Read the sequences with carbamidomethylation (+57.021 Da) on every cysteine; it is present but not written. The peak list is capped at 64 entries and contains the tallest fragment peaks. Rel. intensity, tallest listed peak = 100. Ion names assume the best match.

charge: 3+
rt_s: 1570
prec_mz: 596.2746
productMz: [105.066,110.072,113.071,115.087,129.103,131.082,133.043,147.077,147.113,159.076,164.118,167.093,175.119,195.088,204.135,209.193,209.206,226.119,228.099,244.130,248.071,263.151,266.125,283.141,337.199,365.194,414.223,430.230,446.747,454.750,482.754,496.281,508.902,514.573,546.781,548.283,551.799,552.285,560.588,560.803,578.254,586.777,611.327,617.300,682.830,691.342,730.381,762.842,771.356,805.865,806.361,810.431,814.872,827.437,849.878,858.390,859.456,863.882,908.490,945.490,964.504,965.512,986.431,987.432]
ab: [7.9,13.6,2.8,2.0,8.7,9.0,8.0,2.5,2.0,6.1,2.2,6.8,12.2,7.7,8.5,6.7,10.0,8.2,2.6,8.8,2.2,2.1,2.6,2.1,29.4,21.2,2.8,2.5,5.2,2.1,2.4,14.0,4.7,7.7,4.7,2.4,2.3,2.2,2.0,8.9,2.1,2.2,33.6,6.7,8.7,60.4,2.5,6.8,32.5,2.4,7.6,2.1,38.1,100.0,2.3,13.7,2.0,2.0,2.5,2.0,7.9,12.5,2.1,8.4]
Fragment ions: 175.119 y1+, 446.747 y7++, 496.281 y8++, 560.803 y9++, 611.327 y10++, 691.342 y11++, 771.356 y12++, 514.573 y12+++, 814.872 y13++, 858.390 y14++, 159.076 b2+, 551.799 y9-H2O++, 552.285 y9-NH3++, 682.830 y11-NH3++, 762.842 y12-NH3++, 805.865 y13-H2O++, 806.361 y13-NH3++, 849.878 y14-NH3++, 228.099 b3-H2O+, 131.082 a2+, 248.071 int. SC, 110.072 H immonium, 133.043 C(cam) immonium
Likeliest peptide: ASSCCTEVSHHISRR (prob. 99%)
Modifications: only the fixed ones
Chemical formula: C69H115N27O25S2
Mass error: +1.2 ppm
Bond coverage: 9 of 14
Measured neutral mass: 1785.802 Da
Residues whose order the peaks leave open: S9-R14

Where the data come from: The sample material stems from Homo sapiens. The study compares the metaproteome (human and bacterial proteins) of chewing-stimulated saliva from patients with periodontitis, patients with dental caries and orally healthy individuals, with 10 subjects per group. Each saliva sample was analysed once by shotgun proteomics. Sample conditions: material: stimulated saliva; extract: LysC and trypsin digest; method: nano-LC C18 reversed phase, Q Exactive HF, top12 DDA HCD. Fragmentation type: HCD.